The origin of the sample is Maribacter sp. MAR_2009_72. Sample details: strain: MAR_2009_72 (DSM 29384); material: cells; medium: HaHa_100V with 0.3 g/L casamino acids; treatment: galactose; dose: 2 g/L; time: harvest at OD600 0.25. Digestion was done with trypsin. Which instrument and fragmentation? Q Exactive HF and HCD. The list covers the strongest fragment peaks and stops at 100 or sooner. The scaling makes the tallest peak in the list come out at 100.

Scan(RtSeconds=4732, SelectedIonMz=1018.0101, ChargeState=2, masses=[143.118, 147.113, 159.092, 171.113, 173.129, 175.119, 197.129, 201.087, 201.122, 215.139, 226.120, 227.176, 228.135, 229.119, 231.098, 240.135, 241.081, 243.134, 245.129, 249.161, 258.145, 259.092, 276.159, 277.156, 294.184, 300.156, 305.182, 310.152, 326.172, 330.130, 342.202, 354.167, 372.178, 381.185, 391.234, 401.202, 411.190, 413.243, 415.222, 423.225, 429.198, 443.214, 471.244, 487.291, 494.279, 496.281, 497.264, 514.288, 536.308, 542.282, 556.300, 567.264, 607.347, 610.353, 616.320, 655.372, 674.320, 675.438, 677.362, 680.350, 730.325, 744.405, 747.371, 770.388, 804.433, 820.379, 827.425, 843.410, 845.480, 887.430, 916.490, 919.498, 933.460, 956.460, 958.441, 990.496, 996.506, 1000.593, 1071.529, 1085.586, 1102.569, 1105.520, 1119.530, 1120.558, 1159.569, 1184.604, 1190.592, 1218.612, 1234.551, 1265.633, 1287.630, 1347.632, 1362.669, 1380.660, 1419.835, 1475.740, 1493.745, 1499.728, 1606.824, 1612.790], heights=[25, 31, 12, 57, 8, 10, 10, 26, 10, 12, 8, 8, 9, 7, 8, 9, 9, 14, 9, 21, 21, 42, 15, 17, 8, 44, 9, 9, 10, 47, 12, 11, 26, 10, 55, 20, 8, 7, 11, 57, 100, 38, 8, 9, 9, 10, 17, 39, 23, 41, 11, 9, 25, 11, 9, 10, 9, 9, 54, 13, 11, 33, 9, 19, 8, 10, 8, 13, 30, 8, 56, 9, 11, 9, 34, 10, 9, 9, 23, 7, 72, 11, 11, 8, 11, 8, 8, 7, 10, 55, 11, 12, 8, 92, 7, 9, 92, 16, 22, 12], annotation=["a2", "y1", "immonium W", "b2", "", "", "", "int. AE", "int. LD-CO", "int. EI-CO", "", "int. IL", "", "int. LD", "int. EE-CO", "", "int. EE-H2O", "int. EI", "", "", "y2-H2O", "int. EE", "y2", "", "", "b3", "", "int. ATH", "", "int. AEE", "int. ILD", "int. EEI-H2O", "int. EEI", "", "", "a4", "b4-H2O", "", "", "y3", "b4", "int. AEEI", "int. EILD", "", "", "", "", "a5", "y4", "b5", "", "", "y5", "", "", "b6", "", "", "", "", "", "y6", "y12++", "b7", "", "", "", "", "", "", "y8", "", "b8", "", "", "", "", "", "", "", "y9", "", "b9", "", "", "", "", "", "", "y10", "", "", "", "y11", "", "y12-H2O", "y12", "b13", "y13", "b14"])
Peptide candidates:
  VAEEILDYWATHAIFEK	99%
Modifications: none
Chemical formula: C96H139N21O28
Precursor mass error: -2.1 ppm
Bonds covered: 14 of 16